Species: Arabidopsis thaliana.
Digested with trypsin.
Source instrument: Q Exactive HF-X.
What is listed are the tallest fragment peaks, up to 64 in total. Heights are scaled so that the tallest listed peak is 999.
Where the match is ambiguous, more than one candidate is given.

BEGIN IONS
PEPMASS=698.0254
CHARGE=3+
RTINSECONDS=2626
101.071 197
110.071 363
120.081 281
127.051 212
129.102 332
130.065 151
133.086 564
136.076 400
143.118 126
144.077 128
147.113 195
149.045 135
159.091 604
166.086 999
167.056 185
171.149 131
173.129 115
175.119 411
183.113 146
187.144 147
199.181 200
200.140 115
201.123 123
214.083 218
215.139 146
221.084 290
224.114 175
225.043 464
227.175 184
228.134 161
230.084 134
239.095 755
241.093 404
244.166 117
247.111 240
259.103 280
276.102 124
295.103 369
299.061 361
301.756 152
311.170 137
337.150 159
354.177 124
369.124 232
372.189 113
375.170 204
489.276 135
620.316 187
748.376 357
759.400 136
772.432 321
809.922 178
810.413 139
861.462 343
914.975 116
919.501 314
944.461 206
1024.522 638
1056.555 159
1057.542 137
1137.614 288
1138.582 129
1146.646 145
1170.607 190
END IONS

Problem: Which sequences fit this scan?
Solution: VM(ox)QVTIAYNHFGEGLIQR (99%)

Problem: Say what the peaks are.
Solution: immonium Q at 101.071 | immonium H at 110.071 | immonium F at 120.081 | immonium Y at 136.076 | y1 at 175.119 | b2-CH4SO at 183.113 | b2 at 247.111 | b3-CH4SO at 311.170 | b3 at 375.170 | y7 at 772.432 | y14²⁺ at 809.922 | y16-NH3²⁺ at 914.975 | y8 at 919.501 | y9 at 1056.555 | y10 at 1170.607

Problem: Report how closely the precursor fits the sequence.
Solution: The calculated value is m/z 698.0263, and the resulting error is -1.3 ppm.

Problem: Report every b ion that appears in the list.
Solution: b2 and b3.